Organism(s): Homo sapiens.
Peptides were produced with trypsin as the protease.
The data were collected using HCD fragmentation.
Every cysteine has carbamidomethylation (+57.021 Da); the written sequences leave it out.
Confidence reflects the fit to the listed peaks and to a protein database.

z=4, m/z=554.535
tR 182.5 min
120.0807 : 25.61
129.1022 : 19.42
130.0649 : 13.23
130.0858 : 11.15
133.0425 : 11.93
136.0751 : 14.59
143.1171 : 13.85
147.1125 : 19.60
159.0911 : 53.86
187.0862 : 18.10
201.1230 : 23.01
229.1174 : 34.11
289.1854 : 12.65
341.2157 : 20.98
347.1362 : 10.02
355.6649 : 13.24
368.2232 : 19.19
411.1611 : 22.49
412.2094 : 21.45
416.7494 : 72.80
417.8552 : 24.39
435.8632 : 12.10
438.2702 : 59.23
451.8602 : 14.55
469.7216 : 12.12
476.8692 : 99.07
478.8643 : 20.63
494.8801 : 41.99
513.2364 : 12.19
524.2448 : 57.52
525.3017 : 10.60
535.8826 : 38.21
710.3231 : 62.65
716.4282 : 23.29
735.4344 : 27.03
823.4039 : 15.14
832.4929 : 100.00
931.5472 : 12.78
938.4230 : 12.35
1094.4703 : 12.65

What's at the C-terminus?
Lysine, symbol K.

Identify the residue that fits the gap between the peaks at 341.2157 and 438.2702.
The distance between the peaks is 97.0545, which fits the residue mass of proline (P), 97.0528.

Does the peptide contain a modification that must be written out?
No, nothing to report.

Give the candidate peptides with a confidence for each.
HGTDLWLDSCVVPPLSPPPK, probability 99%

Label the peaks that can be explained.
y1-18: 129.1022
y1-17: 130.0858
immonium C(cam): 133.0425
y1: 147.1125
immonium W: 159.0911
int LS: 201.1230
int DL: 229.1174
y3: 341.2157
int SCV: 347.1362
b6^2+: 355.6649
y7^2+: 368.2232
b4: 411.1611
b7^2+: 412.2094
y8^2+: 416.7494
y4: 438.2702
b8^2+: 469.7216
b9^2+: 513.2364
b5: 524.2448
y5: 525.3017
b6: 710.3231
y7: 735.4344
b7: 823.4039
y8: 832.4929

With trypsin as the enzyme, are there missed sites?
Count: 0.